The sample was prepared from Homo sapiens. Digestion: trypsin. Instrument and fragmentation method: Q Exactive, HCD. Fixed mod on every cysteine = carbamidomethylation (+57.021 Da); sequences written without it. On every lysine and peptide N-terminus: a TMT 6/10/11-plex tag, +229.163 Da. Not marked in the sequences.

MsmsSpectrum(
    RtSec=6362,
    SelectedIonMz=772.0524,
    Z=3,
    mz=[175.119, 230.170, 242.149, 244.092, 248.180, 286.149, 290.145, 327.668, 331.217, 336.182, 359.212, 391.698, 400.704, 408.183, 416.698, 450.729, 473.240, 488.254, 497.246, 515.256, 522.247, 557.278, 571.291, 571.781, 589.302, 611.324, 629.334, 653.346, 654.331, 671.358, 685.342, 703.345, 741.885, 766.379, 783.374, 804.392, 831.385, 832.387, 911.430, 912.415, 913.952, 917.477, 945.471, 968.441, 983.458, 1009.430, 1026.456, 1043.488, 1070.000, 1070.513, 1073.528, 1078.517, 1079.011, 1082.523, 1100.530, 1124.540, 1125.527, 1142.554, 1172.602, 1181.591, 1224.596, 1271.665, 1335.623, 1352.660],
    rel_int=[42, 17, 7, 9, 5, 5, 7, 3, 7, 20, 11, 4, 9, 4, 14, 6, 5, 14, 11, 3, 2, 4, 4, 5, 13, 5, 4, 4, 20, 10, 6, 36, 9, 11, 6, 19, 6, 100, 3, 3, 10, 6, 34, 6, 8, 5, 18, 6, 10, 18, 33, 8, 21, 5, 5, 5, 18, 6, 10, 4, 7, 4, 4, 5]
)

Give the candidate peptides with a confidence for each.
#1 EETNEIQVVNEEPQRDR [confident, 99%]

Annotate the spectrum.
175.119  y1
230.170  whole tag
242.149  int IQ
244.092  int NE
290.145  y2
327.668  y5-NH3^2
331.217  a1
336.182  y5^2
359.212  b1
391.698  y6-H2O^2
400.704  y6^2
488.254  b2
497.246  int PQRD
522.247  y8^2
557.278  y4-NH3
571.291  b3-H2O
571.781  y9^2
589.302  b3
653.346  y5-H2O
654.331  y5-NH3
671.358  y5
685.342  y11^2
703.345  b4
741.885  y12^2
766.379  p-NH3^3
783.374  y6-NH3
804.392  a5
832.387  b5
911.430  y7-H2O
912.415  y7-NH3
913.952  y15^2
917.477  a6
945.471  b6
1026.456  y8-NH3
1043.488  y8
1070.513  b16^2
1073.528  b7
1124.540  y9-H2O
1125.527  y9-NH3
1142.554  y9
1172.602  b8
1224.596  y10-NH3
1271.665  b9
1352.660  y11-NH3

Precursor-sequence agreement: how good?
Theoretical m/z = 772.0539, thus error = -2.0 ppm.

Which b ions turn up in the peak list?
b1, b2, b3, b4, b5, b6, b7, b8, b9 and b16.

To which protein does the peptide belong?
Golgi membrane protein 1 (GOLM1, Q8NBJ4), residues 253 to 269.

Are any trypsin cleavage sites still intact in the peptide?
1, located after R15.